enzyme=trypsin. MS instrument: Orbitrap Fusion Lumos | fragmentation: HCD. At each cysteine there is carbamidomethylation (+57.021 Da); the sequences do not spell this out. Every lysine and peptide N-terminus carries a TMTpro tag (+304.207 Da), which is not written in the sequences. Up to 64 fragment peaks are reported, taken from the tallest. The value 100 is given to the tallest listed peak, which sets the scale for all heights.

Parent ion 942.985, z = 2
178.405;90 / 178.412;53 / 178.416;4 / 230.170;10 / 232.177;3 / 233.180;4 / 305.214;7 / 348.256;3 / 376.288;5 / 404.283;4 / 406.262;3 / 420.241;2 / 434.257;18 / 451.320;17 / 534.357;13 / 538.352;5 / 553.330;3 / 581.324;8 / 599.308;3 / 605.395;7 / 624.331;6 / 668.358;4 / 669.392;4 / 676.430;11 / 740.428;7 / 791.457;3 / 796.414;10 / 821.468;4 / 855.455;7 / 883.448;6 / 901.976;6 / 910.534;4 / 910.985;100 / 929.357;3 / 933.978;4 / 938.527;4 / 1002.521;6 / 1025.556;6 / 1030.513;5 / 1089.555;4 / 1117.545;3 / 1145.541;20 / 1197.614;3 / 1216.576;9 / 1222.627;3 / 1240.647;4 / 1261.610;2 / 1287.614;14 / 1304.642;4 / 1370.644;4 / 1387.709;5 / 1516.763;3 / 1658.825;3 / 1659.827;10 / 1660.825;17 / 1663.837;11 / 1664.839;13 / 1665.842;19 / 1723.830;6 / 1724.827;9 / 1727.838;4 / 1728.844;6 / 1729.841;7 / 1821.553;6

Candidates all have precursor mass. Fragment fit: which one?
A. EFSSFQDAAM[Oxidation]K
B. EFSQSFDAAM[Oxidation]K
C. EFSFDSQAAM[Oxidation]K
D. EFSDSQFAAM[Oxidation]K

(B)
b and y ion matches: 12 for A, 16 for B, 10 for C and 10 for D.

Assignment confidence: very high
Fragment assignments:
910.99 → prec-CH4SO²⁺
1145.54 → b7
434.26 → b1
451.32 → y1
1287.61 → b9
534.36 → y2-CH4SO
676.43 → y4-CH4SO
796.41 → b4
1216.58 → b8
581.32 → b2
305.21 → tag ion
740.43 → y4
855.46 → y5
605.40 → y3-CH4SO
1025.56 → y7-CH4SO
883.45 → b5
1002.52 → y6
1387.71 → y10-CH4SO
1030.51 → b6
1370.64 → b10-CH4SO
1240.65 → y9-CH4SO
1089.56 → y7
668.36 → b3
938.53 → y6-CH4SO
1304.64 → y9
933.98 → prec-H2O²⁺
669.39 → y3
1117.55 → a7
791.46 → y5-CH4SO
553.33 → a2
406.26 → a1